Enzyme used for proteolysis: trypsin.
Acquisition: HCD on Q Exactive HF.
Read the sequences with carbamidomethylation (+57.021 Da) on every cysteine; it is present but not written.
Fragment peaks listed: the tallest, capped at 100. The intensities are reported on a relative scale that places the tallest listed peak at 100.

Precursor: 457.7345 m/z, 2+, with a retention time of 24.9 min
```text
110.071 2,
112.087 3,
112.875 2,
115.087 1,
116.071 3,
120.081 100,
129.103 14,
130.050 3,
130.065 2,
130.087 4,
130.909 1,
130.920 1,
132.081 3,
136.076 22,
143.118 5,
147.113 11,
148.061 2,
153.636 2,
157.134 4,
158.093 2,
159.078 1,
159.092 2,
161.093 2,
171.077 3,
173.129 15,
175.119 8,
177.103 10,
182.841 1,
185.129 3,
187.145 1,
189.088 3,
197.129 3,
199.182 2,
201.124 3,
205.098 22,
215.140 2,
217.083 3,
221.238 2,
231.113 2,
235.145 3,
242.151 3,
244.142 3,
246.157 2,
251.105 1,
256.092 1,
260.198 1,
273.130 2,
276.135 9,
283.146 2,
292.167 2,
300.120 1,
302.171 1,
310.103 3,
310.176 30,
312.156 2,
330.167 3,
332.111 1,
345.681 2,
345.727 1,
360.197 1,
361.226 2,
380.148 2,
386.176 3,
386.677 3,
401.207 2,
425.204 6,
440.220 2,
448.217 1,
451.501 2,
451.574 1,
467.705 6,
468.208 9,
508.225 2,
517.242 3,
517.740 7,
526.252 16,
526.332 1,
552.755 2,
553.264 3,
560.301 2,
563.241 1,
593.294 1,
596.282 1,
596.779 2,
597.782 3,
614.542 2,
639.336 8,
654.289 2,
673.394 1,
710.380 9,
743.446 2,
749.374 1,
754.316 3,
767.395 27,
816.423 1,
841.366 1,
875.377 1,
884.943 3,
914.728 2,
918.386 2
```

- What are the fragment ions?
  147.113 → y1 +K
310.176 → y2 +Y
425.204 → y3 +D
526.252 → y4 +T
639.336 → y5 +I
710.380 → y6 +A
767.395 → y7 +G
205.098 → b2 +FG
276.135 → b3 +A
129.103 → y1-H2O
130.087 → y1-NH3
292.167 → y2-H2O
177.103 → a2
157.134 → int. AI-CO
185.129 → int. AI
187.145 → int. IT-CO
189.088 → int. TD-CO
197.129 → int. IT-H2O
215.140 → int. IT
217.083 → int. TD
242.151 → int. GAI
312.156 → int. ITD-H2O
330.167 → int. ITD
380.148 → int. TDY
120.081 → immonium F
136.076 → immonium Y

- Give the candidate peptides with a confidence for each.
  FGAITDYK
Assignment confidence: very high, 99%
Competing matches: none found